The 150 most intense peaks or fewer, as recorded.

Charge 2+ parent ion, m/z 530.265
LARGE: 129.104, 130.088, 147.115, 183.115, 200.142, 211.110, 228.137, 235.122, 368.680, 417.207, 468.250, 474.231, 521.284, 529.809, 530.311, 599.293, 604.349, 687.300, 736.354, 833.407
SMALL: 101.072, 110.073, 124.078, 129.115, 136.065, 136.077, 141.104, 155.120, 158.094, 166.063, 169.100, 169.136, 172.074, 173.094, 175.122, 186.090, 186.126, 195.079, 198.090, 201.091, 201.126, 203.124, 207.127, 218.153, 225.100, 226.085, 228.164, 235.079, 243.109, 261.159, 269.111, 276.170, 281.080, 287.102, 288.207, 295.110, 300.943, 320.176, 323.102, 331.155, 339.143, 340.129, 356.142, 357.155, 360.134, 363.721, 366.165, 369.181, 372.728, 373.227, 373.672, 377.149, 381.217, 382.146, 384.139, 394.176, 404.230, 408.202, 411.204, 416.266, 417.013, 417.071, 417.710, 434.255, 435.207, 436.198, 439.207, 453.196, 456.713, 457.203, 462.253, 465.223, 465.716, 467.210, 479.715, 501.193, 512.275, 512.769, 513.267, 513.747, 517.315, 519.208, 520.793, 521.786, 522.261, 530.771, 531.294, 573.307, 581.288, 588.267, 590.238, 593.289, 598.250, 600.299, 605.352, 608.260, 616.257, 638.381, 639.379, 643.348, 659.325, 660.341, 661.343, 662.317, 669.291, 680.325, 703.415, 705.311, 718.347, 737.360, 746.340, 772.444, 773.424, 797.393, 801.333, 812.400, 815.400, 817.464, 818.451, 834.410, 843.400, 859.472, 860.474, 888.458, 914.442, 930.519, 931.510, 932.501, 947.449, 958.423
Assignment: NGDISAETPR
Match confidence: favoured
Close rivals: none
Annotated peaks: y1+ at 175.122; y5+ at 573.307; y6+ at 660.341; y7+ at 773.424; y8+ at 888.458; b2+ at 172.074; b3+ at 287.102; b7+ at 687.300; y1-NH3+ at 158.094; b7-H2O+ at 669.291; imm R at 129.115; y6+ isotope at 661.343

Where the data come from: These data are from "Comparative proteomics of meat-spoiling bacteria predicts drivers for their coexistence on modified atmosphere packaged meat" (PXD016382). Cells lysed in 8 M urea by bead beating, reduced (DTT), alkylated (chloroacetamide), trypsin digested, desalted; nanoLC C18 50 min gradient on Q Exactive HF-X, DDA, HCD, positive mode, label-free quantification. Conditions of this sample: material: bacterial cells; medium: meat simulation medium; time: exponential growth phase. The sample was digested using trypsin. Data were collected with HCD fragmentation on Q Exactive HF-X.